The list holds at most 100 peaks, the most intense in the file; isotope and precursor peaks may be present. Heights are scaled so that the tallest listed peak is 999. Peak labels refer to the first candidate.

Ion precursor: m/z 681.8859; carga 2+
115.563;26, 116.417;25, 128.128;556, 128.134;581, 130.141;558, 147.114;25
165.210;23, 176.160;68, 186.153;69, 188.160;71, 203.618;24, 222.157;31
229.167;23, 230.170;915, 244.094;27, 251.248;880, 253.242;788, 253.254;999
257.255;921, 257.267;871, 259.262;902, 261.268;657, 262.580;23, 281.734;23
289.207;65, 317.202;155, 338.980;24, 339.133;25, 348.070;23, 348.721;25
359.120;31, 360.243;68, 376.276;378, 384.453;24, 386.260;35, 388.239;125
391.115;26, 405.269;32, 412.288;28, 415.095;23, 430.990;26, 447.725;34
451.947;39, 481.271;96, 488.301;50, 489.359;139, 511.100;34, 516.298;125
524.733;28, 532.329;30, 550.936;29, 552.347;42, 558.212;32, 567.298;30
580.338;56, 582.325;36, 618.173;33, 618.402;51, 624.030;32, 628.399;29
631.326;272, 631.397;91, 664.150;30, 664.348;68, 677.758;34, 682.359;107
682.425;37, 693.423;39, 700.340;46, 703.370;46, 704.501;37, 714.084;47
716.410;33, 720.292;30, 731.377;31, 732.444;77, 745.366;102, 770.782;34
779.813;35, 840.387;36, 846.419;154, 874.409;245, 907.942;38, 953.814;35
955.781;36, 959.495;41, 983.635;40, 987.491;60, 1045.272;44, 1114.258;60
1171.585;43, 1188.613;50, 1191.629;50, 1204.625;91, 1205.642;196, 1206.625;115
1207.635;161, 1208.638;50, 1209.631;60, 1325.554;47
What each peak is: 376.276 = y1 +K[+229.1629], 489.359 = y2 +I, 618.402 = y3 +E, 732.444 = y4 +N, 317.202 = b1 +[+229.1629]-S, 388.239 = b2 +A, 516.298 = b3 +Q, 631.326 = b4 +D, 745.366 = b5 +N, 874.409 = b6 +E, 987.491 = b7 +I, 289.207 = a1, 360.243 = a2, 488.301 = a3, 846.419 = a6, 959.495 = a7, 230.170 = tag ion, 128.128 = tag reporter, 128.134 = tag reporter, 130.141 = tag reporter
Possible sequences:
* [+229.1629]-SAQDNEIK[+229.1629] (secure)
PTMs: a TMT 6/10/11-plex tag on the N-terminus and a TMT 6/10/11-plex tag on K8 | Precursor error: +1.2 ppm | Intensity explained: 34% | Backbone bonds with an ion: 7 of 7 | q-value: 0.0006 | Taxon: Mytilus galloprovincialis | Residues whose order the peaks leave open: none

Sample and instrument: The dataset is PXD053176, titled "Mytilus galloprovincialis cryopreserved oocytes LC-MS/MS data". Sample from Mytilus galloprovincialis. Recorded for this sample: material: oocytes; multiplexed conditions: seawater control, DMSO 1.5 M, ethylene glycol 1.5 M, each cryoprotectant with flash freezing or monitored slow freezing; fraction: 2. Digestion protease: trypsin. Run on LTQ Orbitrap Elite.